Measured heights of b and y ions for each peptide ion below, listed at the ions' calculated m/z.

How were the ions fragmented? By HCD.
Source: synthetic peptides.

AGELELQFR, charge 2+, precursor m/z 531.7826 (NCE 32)
129.066: 2500 [b2]; 175.119: 1899 [y1]; 258.108: 4599 [b3]; 322.187: 2300 [y2]; 371.193: 600 [b4]; 450.246: 3300 [y3]
500.235: 400 [b5]; 563.330: 6601 [y4]; 692.373: 9999 [y5]; 805.457: 5497 [y6]; 934.499: 1100 [y7]; 991.521: 1400 [y8]

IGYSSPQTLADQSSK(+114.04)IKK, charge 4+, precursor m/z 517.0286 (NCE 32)
130.102: 200 [y3 3+]; 147.113: 2500 [y1]; 171.113: 1800 [b2]; 275.208: 1600 [y2]; 334.176: 700 [b3]; 388.292: 1000 [y3]
402.751: 300 [y6 2+]; 421.208: 400 [b4]; 466.780: 1200 [y7 2+]; 508.240: 1500 [b5]; 519.958: 1700 [y13 3+]; 524.293: 3000 [y8 2+]
559.812: 9999 [y9 2+]; 616.354: 4799 [y10 2+]; 630.430: 500 [y4]; 666.878: 9599 [y11 2+]; 717.462: 1800 [y5]; 730.907: 1000 [y12 2+]
733.352: 800 [b7]; 779.433: 1999 [y13 2+]; 804.494: 3200 [y6]; 822.949: 400 [y14 2+]; 834.399: 400 [b8]; 866.465: 700 [y15 2+]
932.552: 1600 [y7]; 1047.579: 1600 [y8]; 1118.616: 2700 [y9]; 1231.700: 400 [y10]

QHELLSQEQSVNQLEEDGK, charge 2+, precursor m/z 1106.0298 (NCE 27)
204.134: 2500 [y2]; 266.125: 1800 [b2]; 319.161: 1999 [y3]; 395.167: 2800 [b3]; 448.204: 4699 [y4]; 508.251: 1300 [b4]
577.246: 5600 [y5]; 621.336: 1899 [b5]; 690.330: 2500 [y6]; 932.432: 7099 [y8]; 1031.500: 1899 [y9]; 1042.000: 2400 [y18 2+]
1118.532: 5400 [y10]; 1375.634: 6498 [y12]; 1503.692: 1700 [y13]; 1590.724: 9999 [y14]; 1703.808: 4599 [y15]; 1816.892: 2300 [y16]
1945.935: 1800 [y17]

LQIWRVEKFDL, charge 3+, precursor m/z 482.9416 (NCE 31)
132.102: 400 [y1]; 242.150: 3401 [b2]; 247.129: 1200 [y2]; 394.197: 500 [y3]; 453.756: 400 [y7 2+]; 522.292: 900 [y4]
546.795: 4599 [y8 2+]; 603.338: 9999 [y9 2+]; 651.335: 200 [y5]; 658.362: 1200 [b10 2+]; 667.367: 3798 [y10 2+]; 750.403: 100 [y6]
906.504: 300 [y7]; 925.525: 100 [b7]; 1092.584: 600 [y8]

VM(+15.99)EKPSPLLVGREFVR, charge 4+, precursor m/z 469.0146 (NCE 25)
175.119: 300 [y1]; 247.111: 600 [b2]; 301.154: 100 [b5 2+]; 325.863: 300 [y8 3+]; 344.670: 600 [b6 2+]; 376.154: 200 [b3]
382.214: 800 [y6 2+]; 393.197: 1200 [b7 2+]; 395.908: 3200 [y10 3+]; 431.748: 3300 [y7 2+]; 449.739: 1500 [b8 2+]; 457.270: 600 [y12 3+]
488.290: 6601 [y8 2+]; 499.968: 400 [y13 3+]; 504.249: 200 [b4]; 506.281: 500 [b9 2+]; 542.982: 1800 [y14 3+]; 544.832: 2600 [y9 2+]
591.994: 9999 [y15 3+]; 593.359: 3701 [y10 2+]; 636.875: 600 [y11 2+]; 685.401: 2700 [y12 2+]; 688.333: 700 [b6]; 898.470: 300 [b8]

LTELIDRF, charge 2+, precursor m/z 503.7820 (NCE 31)
166.086: 2199 [y1]; 215.139: 2300 [b2]; 322.187: 2300 [y2]; 344.182: 1200 [b3]; 437.214: 2600 [y3]; 550.298: 4399 [y4]
663.382: 6401 [y5]; 792.425: 9999 [y6]; 893.473: 5000 [y7]

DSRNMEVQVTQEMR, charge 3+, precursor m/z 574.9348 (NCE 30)
175.119: 1300 [y1]; 306.159: 1500 [y2]; 332.658: 500 [y5 2+]; 367.150: 1700 [b6 2+]; 416.685: 1100 [b7 2+]; 435.202: 1500 [y3]
473.210: 300 [b4]; 480.714: 1100 [b8 2+]; 563.261: 2700 [y4]; 604.251: 1300 [b5]; 664.308: 9999 [y5]; 733.293: 7997 [b6]
763.377: 6899 [y6]; 832.362: 3601 [b7]; 891.435: 2900 [y7]; 960.420: 4099 [b8]; 990.504: 800 [y8]; 1059.489: 800 [b9]

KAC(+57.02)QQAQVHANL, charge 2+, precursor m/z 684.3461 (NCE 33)
200.139: 900 [b2]; 246.145: 600 [y2]; 317.182: 400 [y3]; 344.166: 300 [b6 2+]; 360.170: 800 [b3]; 408.195: 500 [b7 2+]
454.241: 4199 [y4]; 457.729: 200 [b8 2+]; 526.259: 9999 [b9 2+]; 561.777: 5200 [b10 2+]; 584.780: 400 [y10 2+]; 616.287: 800 [b5]
618.799: 4699 [b11 2+]; 620.299: 100 [y11 2+]; 681.368: 600 [y6]; 687.324: 1100 [b6]; 752.405: 1100 [y7]; 815.383: 2099 [b7]
880.464: 500 [y8]; 914.451: 6298 [b8]; 1008.522: 400 [y9]; 1051.510: 800 [b9]; 1122.547: 300 [b10]; 1168.553: 600 [y10]
1239.590: 800 [y11]